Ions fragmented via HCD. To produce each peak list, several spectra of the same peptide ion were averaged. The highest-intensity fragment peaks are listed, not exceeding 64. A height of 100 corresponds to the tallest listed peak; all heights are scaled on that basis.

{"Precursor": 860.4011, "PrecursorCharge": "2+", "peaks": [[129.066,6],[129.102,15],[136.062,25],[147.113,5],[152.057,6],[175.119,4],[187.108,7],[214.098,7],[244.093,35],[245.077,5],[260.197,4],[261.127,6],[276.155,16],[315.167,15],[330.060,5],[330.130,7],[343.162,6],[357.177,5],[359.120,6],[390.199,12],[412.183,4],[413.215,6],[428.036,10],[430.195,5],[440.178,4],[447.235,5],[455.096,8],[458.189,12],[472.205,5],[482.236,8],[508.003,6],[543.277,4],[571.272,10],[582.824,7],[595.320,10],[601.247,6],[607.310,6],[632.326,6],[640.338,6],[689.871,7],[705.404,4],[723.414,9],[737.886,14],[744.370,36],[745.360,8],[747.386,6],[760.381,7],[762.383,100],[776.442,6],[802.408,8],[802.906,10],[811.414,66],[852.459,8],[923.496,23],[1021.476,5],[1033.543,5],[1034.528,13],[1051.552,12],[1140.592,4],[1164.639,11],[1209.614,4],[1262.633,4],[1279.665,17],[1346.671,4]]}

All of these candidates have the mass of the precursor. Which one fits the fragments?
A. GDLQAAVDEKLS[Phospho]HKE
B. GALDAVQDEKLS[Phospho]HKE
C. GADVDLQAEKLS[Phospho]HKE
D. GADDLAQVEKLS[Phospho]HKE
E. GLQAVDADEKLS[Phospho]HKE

Option C: GADVDLQAEKLS[Phospho]HKE. Matched b and y ions stand at 3 for A, 5 for B, 9 for C, 7 for D and 3 for E.

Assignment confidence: 0.99
Peak labels:
276.155	y2 +KE
413.215	y3 +H
1021.476	y8
129.066	b2 +GA
244.093	b3 +D
343.162	b4 +V
458.189	b5 +D
571.272	b6 +L
1140.592	b11
482.236	y4-H3PO4
595.320	y5-H3PO4
723.414	y6-H3PO4
852.459	y7-H3PO4
923.496	y8-H3PO4
1051.552	y9-H3PO4
1164.639	y10-H3PO4
582.824	y10-H3PO4(2+)
1279.665	y11-H3PO4
640.338	y11-H3PO4(2+)
689.871	y12-H3PO4(2+)
747.386	y13-H3PO4(2+)
440.178	b5-H2O
1209.614	b12-H3PO4
1346.671	b13-H3PO4
737.886	b14-H3PO4(2+)
315.167	a4
430.195	a5
543.277	a6
811.414	prec-H3PO4(2+)
330.130	internal-DVD
357.177	internal-DLQ